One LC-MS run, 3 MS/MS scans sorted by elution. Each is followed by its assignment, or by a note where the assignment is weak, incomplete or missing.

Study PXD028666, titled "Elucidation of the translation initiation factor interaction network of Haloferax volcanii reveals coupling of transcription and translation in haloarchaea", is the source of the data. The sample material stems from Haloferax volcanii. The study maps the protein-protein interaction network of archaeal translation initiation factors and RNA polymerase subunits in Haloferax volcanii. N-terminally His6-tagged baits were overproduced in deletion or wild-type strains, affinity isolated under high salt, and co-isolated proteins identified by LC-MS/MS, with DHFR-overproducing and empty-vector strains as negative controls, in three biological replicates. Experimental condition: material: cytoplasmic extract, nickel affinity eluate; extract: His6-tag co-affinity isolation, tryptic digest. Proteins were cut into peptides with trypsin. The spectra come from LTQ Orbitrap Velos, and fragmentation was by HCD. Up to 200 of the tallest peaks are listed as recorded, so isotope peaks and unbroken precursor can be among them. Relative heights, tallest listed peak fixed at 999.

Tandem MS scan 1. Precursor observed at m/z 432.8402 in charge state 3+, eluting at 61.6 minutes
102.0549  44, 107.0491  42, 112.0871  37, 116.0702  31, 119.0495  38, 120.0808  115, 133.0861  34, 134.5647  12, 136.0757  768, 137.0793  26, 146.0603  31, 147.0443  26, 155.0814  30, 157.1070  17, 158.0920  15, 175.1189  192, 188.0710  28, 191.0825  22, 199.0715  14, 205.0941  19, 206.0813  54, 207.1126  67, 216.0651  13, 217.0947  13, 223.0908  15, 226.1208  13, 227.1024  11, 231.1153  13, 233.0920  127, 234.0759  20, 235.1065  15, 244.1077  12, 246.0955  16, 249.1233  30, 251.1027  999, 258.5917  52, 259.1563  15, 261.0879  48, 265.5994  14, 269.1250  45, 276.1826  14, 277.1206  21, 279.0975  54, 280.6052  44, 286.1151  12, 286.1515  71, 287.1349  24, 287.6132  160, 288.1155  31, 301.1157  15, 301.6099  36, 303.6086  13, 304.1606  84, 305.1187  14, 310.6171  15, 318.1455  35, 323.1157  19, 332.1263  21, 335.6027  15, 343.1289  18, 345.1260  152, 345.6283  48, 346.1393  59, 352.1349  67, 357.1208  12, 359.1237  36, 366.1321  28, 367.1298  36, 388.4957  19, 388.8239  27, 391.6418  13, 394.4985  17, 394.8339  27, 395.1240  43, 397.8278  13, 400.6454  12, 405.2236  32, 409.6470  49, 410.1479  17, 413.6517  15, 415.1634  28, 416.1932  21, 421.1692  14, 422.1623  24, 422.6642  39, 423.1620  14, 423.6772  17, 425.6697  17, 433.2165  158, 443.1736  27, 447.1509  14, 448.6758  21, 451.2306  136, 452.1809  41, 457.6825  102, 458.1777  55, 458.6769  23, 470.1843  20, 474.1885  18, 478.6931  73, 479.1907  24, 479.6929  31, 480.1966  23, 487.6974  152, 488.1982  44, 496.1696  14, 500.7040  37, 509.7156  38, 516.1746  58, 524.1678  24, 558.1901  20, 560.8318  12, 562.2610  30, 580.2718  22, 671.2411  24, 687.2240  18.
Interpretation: DYATVEEFER and a calcium ion in place of two protons (+37.947 Da), position not fixed by the fragments - very likely
Observed mass: 1295.499 Da
Fragment annotation: 251.1027 is a2 | 136.0757 is imm. Y | 175.1189 is y1 | 433.2165 is y3-H2O | 451.2306 is y3 | 120.0808 is imm. F | 304.1606 is y2 | 286.1515 is y2-H2O | 207.1126 is internal-YA-CO | 279.0975 is b2 | 261.0879 is b2-H2O | 102.0549 is imm. E | 509.7156 is y8^2+ | 112.0871 is imm. R-NH3 | 500.7040 is y8-H2O^2+ | 249.1233 is internal-EF-CO | 562.2610 is y4-H2O | 415.1634 is y6-NH3^2+ | 137.0793 is imm. Y isotope | 287.1349 is y2-NH3 | 580.2718 is y4 | 277.1206 is internal-EF | 332.1263 is b3-H2O | 474.1885 is y7^2+ | 394.4985 is y9^3+ | 423.6772 is y6^2+ | 157.1070 is y1-H2O | 158.0920 is y1-NH3 | 235.1065 is internal-YA | 226.1208 is y3^2+

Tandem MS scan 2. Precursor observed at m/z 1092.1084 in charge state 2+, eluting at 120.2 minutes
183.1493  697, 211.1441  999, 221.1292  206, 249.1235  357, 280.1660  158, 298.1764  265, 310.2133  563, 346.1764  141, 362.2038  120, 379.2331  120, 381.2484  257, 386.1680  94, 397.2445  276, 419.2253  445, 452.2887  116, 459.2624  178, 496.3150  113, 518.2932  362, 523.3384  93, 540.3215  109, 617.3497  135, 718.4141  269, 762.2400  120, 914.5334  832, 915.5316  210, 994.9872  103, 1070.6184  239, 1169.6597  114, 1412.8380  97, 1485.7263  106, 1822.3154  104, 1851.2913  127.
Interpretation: TFPLVAAANEVGVPVTVVGSGAK - very likely
Error: +1.1 ppm
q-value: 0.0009
Observed mass: 2182.202 Da
Peptide ends: one end was not made by the enzyme
Fragment annotation: 211.1441 is internal-PL | 914.5334 is y10 | 183.1493 is internal-PL-CO | 310.2133 is internal-PLV | 419.2253 is y5 | 518.2932 is y6 | 249.1235 is b2 | 397.2445 is internal-VPVT | 718.4141 is y8 | 298.1764 is internal-PVT | 381.2484 is internal-PLVA | 1070.6184 is y12 | 915.5316 is y10 isotope | 221.1292 is a2 | 459.2624 is b4 | 280.1660 is internal-PVT-H2O | 346.1764 is b3 | 362.2038 is y4 | 452.2887 is internal-PLVAA | 496.3150 is internal-PVTVV | 540.3215 is b5-H2O | 386.1680 is internal-AANE

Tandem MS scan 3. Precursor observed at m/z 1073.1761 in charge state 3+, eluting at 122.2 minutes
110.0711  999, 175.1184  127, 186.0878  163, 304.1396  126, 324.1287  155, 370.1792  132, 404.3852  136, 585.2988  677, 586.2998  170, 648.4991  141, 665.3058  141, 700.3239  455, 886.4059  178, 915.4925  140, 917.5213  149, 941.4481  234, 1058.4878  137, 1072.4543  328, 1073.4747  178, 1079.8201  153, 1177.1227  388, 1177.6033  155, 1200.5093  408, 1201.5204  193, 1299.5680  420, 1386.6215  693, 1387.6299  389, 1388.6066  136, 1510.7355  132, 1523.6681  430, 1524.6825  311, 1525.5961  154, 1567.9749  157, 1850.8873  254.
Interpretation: ANPSHASLYNALQDVLHSVQGEADDLD[-18.0106]EAR - long shot or ANPSHASLYNALQDVLHSVQGEADDLDE[-18.0106]AR - long shot
The doubt is over which residue is modified.
Observed mass: 3216.506 Da
Fragment annotation, assuming the first: 110.0711 is imm. H | 1386.6215 is y13 | 585.2988 is y5 | 700.3239 is y6 | 1523.6681 is y14 | 1299.5680 is y12 | 1200.5093 is y11 | 1387.6299 is y13 isotope | 1524.6825 is y14 isotope | 1850.8873 is y17 | 941.4481 is b9 | 1201.5204 is y11 isotope | 886.4059 is y8 | 586.2998 is y5 isotope | 186.0878 is b2 | 665.3058 is b7 | 370.1792 is b4 | 175.1184 is y1